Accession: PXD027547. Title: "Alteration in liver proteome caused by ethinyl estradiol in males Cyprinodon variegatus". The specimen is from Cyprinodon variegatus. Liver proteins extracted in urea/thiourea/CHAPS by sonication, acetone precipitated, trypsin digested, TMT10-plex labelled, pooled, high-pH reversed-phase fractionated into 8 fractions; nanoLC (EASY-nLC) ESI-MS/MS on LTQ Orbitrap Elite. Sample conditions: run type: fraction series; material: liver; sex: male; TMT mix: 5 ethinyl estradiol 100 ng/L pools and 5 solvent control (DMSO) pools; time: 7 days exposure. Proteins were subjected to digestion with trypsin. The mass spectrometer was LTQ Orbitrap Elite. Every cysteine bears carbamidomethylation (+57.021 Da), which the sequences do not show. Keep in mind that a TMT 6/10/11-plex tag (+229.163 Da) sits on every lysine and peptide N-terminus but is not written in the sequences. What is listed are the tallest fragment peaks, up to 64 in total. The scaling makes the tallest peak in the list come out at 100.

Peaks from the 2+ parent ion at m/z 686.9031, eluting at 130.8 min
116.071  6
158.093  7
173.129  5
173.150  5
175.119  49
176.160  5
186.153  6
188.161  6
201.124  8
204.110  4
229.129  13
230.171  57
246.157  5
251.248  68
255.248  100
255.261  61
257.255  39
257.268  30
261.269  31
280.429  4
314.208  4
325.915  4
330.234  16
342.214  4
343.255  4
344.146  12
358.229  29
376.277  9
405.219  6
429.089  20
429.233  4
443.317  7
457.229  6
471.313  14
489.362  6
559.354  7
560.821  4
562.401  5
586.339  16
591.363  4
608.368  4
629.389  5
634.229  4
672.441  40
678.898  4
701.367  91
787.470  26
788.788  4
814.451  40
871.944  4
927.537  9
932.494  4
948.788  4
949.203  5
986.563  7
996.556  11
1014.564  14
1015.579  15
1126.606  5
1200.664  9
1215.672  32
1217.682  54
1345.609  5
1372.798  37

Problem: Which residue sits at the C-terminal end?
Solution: The residue is arginine (R).

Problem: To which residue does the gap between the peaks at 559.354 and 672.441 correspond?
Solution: Taking the difference yields 113.087, in agreement with leucine or isoleucine (L/I), residue mass 113.084.

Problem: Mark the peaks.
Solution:
- y1, 175.119
- y2, 246.157
- y5, 559.354
- y6, 672.441
- y7, 787.470
- y9, 1015.579
- b1, 358.229
- b2, 471.313
- b3, 586.339
- b4, 701.367
- b5, 814.451
- b6, 927.537
- b7, 1014.564
- y1-NH3, 158.093
- y2-NH3, 229.129
- y3-NH3, 342.214
- b7-H2O, 996.556
- a1, 330.234
- a2, 443.317
- parent, 1372.798
- int IIS, 314.208
- int IDD, 344.146
- int DIIS, 429.233
- int IDDI, 457.229
- cleaved tag, 230.171

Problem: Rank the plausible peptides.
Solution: {"QIDDIISIAR": "99%"}

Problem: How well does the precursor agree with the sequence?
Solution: Calc. m/z 686.9035, error -0.6 ppm.